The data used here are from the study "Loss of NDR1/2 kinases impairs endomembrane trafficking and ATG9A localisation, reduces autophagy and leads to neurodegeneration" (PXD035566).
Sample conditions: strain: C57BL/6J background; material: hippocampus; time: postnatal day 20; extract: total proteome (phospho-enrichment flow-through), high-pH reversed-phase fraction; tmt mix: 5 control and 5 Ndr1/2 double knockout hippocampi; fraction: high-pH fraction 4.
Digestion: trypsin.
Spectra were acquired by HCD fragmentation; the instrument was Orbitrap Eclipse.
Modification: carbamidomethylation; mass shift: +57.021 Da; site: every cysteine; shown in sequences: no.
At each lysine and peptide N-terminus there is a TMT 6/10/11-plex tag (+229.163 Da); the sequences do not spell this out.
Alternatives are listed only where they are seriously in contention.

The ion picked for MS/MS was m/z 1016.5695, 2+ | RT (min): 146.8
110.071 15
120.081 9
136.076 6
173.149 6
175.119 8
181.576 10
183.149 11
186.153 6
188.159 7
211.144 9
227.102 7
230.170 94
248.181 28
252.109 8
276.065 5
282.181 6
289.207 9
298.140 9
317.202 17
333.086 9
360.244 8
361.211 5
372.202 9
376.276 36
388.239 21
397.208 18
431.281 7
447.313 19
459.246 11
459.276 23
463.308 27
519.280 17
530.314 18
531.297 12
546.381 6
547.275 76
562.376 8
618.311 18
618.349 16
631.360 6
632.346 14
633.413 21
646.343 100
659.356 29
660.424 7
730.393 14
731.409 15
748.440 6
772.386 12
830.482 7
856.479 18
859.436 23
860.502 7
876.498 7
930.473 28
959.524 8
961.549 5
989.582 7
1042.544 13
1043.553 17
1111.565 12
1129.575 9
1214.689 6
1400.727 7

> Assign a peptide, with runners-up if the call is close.
SAAAEAEAILQDAVSK
How sure: confident

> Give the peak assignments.
  376.276 y1
  463.308 y2
  562.376 y3
  633.413 y4
  748.440 y5
  876.498 y6
  989.582 y7
  317.202 b1
  388.239 b2
  459.276 b3
  530.314 b4
  659.356 b5
  730.393 b6
  859.436 b7
  930.473 b8
  1043.553 b9
  731.409 y5-NH3
  289.207 a1
  360.244 a2
  431.281 a3
  631.360 a5
  230.170 tag ion

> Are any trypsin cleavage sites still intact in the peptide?
No site was missed.

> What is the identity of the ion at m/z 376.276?
The ion observed at m/z 376.276 is y1. It represents the last residue (K), charge 1+.

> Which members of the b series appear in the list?
b1, b2, b3, b4, b5, b6, b7, b8 and b9.